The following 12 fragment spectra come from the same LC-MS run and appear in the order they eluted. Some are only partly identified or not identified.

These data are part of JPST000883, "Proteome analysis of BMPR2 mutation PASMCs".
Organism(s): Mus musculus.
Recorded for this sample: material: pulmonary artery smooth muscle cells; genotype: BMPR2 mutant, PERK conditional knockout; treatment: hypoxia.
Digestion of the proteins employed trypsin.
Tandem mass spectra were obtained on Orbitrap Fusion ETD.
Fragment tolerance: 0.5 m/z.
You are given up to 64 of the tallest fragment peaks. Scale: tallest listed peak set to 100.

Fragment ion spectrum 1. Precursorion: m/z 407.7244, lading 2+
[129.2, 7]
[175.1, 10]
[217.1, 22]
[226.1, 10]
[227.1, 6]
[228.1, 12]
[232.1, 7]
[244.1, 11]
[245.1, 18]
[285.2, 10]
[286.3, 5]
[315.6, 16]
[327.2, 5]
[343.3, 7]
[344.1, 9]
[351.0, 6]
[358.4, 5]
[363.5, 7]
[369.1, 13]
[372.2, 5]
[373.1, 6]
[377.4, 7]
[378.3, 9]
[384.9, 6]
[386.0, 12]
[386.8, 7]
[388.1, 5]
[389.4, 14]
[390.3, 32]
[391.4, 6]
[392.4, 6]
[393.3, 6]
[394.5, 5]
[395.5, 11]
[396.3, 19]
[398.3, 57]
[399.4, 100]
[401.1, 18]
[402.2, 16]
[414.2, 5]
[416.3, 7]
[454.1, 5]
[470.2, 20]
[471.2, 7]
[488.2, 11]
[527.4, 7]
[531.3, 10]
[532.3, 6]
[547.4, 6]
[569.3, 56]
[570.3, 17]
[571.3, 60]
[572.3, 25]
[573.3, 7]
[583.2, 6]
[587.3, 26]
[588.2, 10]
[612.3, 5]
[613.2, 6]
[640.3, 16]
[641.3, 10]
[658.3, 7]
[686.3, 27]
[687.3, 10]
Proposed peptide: KDPLEGR [0.55]; alternatively VQVSPER [0.15]; alternatively none of these [0.30]
Another sequence also explains some of the peaks.
Neutral mass: 813.434 Da
Interpreted peaks for the leading candidate: 175.1 -> y1; 226.1 -> b2-H2O; 232.1 -> y2; 244.1 -> b2; 344.1 -> y3-NH3 or y6^2; 398.3 -> p-H2O^2; 454.1 -> b4; 571.3 -> y5; 572.3 -> y5 iso1; 583.2 -> b5; 640.3 -> b6; 686.3 -> y6; 687.3 -> y6 iso1

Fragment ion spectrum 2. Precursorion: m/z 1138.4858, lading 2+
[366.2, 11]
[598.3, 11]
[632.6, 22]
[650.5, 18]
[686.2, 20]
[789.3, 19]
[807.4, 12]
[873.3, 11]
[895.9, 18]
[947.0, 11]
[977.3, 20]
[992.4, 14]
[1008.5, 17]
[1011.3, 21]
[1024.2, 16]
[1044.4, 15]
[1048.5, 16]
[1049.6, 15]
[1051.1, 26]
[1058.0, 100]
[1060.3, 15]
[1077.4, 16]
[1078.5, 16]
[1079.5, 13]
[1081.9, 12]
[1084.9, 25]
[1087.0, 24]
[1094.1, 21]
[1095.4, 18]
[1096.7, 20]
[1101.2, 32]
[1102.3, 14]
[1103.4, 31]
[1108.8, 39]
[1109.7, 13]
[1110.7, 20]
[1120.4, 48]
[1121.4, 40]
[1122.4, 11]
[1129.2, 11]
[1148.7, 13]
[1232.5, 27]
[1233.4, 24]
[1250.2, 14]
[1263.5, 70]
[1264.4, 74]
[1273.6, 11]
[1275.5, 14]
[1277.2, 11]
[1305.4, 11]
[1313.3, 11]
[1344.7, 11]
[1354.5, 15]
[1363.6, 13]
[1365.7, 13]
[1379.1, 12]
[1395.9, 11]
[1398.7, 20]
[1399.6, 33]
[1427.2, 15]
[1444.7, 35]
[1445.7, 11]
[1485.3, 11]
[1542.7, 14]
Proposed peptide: no reliable match
Neutral mass: 2274.957 Da

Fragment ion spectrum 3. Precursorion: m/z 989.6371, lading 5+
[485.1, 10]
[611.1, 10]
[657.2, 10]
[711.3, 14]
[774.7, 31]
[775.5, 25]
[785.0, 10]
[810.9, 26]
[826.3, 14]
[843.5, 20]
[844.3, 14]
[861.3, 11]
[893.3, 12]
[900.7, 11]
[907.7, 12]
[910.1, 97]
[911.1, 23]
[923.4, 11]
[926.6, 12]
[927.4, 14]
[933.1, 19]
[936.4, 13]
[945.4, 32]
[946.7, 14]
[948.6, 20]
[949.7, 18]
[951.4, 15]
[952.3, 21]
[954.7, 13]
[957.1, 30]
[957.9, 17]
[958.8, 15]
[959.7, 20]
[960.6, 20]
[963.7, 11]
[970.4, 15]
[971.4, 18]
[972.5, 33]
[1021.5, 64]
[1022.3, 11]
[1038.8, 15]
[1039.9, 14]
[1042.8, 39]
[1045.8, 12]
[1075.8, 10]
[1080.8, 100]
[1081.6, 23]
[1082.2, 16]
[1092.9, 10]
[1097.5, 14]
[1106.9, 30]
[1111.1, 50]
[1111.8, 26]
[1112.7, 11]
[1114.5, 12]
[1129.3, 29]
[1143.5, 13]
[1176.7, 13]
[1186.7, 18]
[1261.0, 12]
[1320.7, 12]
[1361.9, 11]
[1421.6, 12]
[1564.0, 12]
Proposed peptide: no reliable match
Neutral mass: 4943.149 Da

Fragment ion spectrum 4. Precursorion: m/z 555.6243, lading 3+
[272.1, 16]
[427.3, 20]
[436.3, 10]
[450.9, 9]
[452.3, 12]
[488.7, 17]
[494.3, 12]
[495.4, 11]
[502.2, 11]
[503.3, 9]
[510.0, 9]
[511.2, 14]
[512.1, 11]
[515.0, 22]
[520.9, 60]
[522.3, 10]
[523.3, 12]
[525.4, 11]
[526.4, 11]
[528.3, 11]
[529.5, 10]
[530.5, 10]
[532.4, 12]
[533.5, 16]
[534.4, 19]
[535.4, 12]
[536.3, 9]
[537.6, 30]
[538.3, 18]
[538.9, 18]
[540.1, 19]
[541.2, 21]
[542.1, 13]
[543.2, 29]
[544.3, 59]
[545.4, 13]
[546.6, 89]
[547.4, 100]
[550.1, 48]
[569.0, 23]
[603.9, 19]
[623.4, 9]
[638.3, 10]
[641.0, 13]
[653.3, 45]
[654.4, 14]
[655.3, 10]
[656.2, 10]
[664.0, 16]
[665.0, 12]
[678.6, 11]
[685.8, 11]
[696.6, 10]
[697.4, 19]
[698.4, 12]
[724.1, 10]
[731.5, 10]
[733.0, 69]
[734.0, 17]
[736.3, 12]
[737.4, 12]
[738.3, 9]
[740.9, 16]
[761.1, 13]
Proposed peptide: TVAIHSDVDASSVHVK [0.50]; alternatively none of these [0.50]
Neutral mass: 1663.851 Da
Interpreted peaks: 272.1 -> b3; 522.3 -> b5; 550.1 -> p-H2O^3; 641.0 -> y12^2; 697.4 -> y13^2; 733.0 -> y14^2

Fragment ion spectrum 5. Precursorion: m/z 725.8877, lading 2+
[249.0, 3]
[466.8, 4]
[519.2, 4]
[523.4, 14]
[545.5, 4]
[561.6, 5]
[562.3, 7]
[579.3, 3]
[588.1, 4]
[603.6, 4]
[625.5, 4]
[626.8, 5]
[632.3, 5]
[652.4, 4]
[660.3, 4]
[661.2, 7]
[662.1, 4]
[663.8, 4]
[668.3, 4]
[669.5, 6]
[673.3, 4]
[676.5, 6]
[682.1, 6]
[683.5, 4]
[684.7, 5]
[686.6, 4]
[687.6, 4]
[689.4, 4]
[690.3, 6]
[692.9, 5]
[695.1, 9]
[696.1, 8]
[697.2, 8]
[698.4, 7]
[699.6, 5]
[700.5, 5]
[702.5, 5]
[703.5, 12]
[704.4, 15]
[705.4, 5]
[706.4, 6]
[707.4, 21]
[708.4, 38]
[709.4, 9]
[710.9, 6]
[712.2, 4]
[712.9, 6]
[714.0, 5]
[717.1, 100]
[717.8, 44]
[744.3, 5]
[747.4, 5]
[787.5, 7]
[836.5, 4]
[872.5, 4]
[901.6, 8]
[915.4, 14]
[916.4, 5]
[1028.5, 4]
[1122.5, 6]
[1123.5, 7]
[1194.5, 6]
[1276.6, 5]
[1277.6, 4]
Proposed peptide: LYEIGAGTSEVRR [0.90]
Chemical formula: C62H103N19O21
Theoretical neutral mass: 1449.7576 Da
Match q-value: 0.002
From protein: Isovaleryl-CoA dehydrogenase, mitochondrial (Ivd, Q9JHI5)
Neutral mass: 1449.761 Da
Interpreted peaks: 249.0 -> a2; 519.2 -> b4; 523.4 -> y10^2; 704.4 -> b7; 705.4 -> b7 iso1; 717.1 -> p-H2O^2; 717.8 -> p-NH3^2; 747.4 -> y6; 915.4 -> y9-NH3; 916.4 -> y9-NH3 iso1; 1028.5 -> y10-NH3; 1276.6 -> b12; 1277.6 -> b12 iso1

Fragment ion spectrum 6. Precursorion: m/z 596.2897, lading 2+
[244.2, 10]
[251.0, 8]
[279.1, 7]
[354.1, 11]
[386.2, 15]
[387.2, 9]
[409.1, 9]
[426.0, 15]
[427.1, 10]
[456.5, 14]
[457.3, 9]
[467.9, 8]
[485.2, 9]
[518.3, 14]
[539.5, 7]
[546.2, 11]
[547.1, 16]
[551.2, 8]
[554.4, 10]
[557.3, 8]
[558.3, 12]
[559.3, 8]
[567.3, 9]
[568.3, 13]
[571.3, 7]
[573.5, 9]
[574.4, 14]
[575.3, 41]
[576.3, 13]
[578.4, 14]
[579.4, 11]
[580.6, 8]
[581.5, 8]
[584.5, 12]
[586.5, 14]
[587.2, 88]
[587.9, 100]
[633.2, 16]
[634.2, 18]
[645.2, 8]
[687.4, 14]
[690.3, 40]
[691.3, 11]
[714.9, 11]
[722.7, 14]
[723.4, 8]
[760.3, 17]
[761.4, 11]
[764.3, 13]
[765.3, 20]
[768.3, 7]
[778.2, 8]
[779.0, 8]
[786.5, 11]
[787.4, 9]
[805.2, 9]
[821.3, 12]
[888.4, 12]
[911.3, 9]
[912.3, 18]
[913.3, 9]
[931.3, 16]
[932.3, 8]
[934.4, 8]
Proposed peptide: QELMDPAYPK [0.95]
Chemical formula: C53H82N12O17S
Theoretical neutral mass: 1190.5642 Da
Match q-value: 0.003
From protein: Macrophage metalloelastase (Mmp12, P34960)
Neutral mass: 1190.565 Da
Interpreted peaks: 244.2 -> y2; 354.1 -> b3-NH3; 467.9 -> y8^2; 485.2 -> b4-NH3; 557.3 -> y5-H2O; 575.3 -> y5; 576.3 -> y5 iso1; 587.2 -> p-H2O^2; 690.3 -> y6; 691.3 -> y6 iso1; 768.3 -> b7-NH3; 821.3 -> y7; 931.3 -> b8-NH3; 932.3 -> b8-NH3 iso1; 934.4 -> y8

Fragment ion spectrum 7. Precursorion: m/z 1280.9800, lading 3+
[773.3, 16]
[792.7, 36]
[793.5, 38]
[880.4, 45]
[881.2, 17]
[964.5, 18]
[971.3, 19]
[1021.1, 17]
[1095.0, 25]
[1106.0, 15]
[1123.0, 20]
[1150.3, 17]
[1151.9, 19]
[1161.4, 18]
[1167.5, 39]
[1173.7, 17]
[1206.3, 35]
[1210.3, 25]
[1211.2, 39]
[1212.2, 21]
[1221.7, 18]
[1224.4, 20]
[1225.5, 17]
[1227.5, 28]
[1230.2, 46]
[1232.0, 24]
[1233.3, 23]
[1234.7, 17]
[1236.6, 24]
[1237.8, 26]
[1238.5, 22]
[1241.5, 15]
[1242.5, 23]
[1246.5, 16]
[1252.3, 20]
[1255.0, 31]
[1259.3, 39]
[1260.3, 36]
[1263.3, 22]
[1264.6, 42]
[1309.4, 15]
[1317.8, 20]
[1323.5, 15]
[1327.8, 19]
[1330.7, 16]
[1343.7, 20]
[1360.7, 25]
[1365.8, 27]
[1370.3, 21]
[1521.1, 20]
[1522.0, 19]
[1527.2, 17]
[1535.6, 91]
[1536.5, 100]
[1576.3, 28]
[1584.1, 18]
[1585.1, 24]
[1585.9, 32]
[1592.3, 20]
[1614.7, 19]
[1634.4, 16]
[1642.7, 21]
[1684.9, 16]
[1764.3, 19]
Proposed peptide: not identified
Neutral mass: 3839.918 Da

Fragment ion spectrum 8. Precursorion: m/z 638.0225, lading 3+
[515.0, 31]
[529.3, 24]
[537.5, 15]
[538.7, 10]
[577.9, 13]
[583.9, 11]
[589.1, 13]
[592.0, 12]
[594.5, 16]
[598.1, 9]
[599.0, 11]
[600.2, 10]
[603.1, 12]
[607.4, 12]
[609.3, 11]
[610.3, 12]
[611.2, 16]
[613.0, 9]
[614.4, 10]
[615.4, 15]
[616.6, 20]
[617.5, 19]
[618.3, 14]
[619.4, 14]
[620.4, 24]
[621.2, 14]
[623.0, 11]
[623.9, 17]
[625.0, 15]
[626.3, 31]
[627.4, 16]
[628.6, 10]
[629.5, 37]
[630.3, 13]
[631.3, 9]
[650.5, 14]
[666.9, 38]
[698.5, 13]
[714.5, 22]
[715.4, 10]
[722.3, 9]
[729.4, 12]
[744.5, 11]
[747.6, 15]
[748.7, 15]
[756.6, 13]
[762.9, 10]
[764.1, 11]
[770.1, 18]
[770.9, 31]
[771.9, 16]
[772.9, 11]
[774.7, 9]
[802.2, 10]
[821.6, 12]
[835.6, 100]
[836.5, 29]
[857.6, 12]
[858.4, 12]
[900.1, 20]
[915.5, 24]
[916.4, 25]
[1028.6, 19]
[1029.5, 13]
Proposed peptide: IEELQLIVNDKSQNLR [0.75]; alternatively none of these [0.25]
Neutral mass: 1911.046 Da
Interpreted peaks: 537.5 -> y9^2; 650.5 -> y11^2; 714.5 -> y12^2; 770.9 -> y13^2; 835.6 -> y14^2; 900.1 -> y15^2

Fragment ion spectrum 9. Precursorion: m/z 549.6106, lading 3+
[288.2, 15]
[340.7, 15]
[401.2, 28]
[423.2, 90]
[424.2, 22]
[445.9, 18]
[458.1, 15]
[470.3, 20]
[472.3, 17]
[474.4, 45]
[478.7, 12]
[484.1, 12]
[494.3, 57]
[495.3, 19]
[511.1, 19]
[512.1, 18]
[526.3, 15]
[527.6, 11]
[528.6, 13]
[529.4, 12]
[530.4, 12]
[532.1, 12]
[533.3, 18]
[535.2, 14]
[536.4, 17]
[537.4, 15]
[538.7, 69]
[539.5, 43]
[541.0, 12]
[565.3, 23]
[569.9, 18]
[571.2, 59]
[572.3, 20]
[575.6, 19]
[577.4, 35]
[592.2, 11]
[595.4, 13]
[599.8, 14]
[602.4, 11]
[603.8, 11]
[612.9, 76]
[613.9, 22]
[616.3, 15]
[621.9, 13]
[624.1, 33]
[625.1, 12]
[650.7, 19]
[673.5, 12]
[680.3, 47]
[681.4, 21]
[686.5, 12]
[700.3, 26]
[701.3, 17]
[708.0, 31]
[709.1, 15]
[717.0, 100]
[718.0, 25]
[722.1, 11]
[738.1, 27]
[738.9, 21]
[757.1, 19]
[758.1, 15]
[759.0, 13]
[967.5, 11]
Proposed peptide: unknown
Neutral mass: 1645.810 Da

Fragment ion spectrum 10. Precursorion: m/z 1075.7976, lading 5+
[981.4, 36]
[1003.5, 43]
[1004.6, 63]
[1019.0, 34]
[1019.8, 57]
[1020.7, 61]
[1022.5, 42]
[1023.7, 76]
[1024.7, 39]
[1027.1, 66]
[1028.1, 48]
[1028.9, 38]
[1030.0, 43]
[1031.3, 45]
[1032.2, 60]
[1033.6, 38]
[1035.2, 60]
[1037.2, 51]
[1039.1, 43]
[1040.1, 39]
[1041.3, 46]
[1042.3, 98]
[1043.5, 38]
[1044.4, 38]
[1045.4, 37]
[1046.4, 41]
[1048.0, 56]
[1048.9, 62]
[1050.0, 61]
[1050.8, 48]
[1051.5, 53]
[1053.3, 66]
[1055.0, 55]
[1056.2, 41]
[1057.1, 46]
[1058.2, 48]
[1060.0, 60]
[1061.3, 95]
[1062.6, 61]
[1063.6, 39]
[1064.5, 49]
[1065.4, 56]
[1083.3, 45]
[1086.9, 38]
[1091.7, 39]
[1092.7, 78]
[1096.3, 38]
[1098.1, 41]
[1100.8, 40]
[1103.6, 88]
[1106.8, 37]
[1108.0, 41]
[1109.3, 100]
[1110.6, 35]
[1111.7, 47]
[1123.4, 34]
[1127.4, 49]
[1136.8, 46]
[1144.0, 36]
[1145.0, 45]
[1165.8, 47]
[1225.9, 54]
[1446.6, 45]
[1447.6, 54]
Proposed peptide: unidentified
Neutral mass: 5373.952 Da

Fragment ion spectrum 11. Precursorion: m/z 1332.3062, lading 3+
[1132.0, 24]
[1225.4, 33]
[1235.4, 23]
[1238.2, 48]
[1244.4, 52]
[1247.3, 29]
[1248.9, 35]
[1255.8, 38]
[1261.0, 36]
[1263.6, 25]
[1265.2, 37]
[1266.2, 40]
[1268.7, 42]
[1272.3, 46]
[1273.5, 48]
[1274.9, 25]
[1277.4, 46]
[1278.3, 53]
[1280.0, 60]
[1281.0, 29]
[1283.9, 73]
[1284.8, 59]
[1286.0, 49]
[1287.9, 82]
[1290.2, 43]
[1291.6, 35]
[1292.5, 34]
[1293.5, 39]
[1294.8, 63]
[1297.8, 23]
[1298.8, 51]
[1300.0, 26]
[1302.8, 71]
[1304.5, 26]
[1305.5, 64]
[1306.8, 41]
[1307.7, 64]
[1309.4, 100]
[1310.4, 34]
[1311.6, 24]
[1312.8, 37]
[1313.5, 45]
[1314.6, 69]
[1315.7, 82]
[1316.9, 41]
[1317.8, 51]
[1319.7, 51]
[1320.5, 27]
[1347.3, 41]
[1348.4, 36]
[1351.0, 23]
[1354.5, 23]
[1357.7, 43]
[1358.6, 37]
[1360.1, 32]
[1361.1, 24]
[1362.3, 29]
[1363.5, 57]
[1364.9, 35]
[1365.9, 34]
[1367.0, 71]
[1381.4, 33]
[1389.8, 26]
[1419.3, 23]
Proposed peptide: no confident match
Neutral mass: 3993.897 Da

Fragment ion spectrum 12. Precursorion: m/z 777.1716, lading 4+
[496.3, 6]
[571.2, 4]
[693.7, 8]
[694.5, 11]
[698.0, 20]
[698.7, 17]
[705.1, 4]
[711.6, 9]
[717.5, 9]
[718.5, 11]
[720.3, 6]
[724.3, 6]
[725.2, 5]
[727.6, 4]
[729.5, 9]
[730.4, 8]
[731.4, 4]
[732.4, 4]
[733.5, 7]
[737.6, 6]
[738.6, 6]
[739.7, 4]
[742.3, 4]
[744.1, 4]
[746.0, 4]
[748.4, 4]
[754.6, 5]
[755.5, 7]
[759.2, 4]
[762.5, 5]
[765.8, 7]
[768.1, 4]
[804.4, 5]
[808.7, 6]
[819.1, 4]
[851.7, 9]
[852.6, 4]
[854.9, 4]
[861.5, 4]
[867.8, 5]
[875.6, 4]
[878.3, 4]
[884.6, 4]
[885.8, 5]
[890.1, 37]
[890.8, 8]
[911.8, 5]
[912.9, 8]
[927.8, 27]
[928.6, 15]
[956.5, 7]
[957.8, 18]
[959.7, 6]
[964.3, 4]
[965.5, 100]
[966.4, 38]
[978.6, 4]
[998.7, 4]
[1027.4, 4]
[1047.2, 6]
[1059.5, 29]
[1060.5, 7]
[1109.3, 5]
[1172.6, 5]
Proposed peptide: not identified
Neutral mass: 3104.657 Da